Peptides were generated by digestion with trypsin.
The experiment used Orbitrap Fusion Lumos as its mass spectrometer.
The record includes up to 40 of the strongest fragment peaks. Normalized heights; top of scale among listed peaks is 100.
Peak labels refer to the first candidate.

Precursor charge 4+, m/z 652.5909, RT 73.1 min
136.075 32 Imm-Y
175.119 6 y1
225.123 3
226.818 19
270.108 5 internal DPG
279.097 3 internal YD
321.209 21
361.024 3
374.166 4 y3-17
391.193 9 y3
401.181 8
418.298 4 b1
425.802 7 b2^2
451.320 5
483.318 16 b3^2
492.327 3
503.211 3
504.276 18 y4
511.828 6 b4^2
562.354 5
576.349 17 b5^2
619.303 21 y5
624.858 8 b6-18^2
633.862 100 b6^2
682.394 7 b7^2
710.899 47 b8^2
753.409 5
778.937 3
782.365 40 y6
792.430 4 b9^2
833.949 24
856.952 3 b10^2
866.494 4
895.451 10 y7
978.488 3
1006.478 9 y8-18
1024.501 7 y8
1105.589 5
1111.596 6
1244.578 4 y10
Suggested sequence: [+304.2071]-LK[+304.2071]DGEDPGYT[+27.9949]LYDLSER
Match probability: 0.90
Monoisotopic mass: 2606.3361 Da | Backbone bonds with an ion: 15 of 16 | Observed mass: 2606.334 Da | Residues whose order the peaks leave open: S15-E16